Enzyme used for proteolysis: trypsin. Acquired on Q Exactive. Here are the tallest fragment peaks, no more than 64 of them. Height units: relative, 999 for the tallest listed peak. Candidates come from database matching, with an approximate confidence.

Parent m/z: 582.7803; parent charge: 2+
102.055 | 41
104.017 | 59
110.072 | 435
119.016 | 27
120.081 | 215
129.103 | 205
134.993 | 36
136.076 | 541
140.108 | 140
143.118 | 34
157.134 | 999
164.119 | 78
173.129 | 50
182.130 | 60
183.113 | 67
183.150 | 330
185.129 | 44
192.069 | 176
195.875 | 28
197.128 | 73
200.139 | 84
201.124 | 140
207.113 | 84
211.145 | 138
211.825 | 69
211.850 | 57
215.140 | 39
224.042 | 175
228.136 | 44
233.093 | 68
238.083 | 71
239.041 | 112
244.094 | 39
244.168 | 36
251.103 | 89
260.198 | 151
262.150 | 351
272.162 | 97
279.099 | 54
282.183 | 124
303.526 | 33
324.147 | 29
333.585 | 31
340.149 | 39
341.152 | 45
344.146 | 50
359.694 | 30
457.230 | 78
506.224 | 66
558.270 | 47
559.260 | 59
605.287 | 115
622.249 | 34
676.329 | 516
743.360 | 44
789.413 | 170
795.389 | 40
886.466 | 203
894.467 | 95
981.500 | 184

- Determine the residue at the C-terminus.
  Arginine, R.

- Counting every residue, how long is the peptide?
  A total of 10 residues.

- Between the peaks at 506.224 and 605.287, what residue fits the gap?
  They sit 99.063 apart, and that matches valine (V) (residue mass 99.068).

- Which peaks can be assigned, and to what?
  [(262.150, "y2 +SR"), (506.224, "y4 +ED"), (605.287, "y5 +V"), (676.329, "y6 +A"), (789.413, "y7 +L"), (886.466, "y8 +P"), (279.099, "b2 +YD"), (251.103, "a2"), (282.183, "internal PLA"), (344.146, "internal VED"), (102.055, "imm. E"), (136.076, "imm. Y")]

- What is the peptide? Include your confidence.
  YDPLAVEDSR (99%)

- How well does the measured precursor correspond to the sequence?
  Referenced to the computed m/z of 582.7802, the error is +0.2 ppm.